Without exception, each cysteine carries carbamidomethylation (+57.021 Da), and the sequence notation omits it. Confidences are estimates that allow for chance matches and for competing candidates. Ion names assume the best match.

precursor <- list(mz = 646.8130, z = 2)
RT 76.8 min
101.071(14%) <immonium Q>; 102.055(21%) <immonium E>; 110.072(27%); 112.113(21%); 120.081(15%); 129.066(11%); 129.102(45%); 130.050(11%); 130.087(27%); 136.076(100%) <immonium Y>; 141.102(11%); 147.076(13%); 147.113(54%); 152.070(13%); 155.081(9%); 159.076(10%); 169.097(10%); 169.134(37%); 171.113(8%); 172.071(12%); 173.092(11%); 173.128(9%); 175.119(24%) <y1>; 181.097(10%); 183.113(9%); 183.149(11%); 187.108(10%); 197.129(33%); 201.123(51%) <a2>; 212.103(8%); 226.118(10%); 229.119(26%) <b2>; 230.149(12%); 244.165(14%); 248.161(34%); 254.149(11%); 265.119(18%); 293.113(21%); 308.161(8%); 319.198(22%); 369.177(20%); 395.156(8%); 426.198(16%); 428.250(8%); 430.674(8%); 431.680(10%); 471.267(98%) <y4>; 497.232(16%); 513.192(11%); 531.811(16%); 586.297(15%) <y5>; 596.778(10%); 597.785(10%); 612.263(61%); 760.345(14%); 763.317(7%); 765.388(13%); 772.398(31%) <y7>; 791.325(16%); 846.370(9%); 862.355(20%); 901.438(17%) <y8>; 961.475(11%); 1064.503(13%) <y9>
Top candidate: DLYESVDPQAR (confidence 0.99)
Formula: C55H85N15O21
Error: +5.4 ppm
Intensity explained: 32%
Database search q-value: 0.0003
Protein's organism: Caenorhabditis elegans
Observed mass: 1291.611 Da
Residues whose order the peaks leave open: D1-L2, S5-V6, P8-A10

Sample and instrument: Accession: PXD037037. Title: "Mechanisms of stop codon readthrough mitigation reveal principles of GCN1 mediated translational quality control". Species in the dataset: Caenorhabditis elegans and Homo sapiens. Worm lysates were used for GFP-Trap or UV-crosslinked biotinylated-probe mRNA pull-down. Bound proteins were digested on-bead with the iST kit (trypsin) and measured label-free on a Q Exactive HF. Peptides were produced with trypsin as the protease. Data were collected with HCD fragmentation on Q Exactive HF.